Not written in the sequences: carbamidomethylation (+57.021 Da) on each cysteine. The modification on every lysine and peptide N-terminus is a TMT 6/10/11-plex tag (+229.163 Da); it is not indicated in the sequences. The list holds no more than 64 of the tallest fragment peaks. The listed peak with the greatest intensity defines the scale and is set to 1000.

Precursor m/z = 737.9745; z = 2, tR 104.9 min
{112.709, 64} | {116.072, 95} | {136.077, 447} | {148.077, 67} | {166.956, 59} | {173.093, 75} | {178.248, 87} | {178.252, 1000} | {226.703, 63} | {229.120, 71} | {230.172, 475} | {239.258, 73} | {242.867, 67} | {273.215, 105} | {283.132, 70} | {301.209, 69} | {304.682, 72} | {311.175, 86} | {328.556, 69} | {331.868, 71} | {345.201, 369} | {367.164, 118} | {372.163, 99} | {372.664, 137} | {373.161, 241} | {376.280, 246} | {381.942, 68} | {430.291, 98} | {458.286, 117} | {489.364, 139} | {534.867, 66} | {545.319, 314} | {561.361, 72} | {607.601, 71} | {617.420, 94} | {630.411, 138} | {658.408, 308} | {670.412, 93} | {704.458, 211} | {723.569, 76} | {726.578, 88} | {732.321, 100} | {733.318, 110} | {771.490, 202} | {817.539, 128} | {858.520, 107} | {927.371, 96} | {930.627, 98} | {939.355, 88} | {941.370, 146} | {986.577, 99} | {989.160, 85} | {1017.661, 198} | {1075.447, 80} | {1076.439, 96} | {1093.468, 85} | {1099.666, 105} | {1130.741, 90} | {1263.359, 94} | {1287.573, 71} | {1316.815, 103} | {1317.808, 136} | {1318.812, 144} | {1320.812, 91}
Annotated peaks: 230.172: cleaved tag, 345.201: b1, 376.280: y1, 430.291: a2, 458.286: b2, 489.364: y2, 545.319: b3, 617.420: y3, 630.411: a4, 658.408: b4, 704.458: y4, 771.490: b5, 817.539: y5, 858.520: b6, 930.627: y6, 986.577: b7, 1017.661: y7, 1099.666: b8, 1130.741: y8
Best candidate: DISLLSQLK (confidence 99%)
PTMs: only the fixed ones; Mass error: +11.7 ppm; Matched intensity: 40%; Bond coverage: 8 of 8; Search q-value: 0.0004; Neutral mass: 1473.934 Da

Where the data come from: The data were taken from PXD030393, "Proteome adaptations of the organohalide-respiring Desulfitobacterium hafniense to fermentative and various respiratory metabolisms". Organism(s): Desulfitobacterium hafniense DCB-2. The sample: strain: DCB-2; material: cells; extract: OFF-Gel peptide fraction; fraction: 06. Peptides were produced with trypsin as the protease. The spectra come from Orbitrap Fusion Lumos, and fragmentation was by HCD.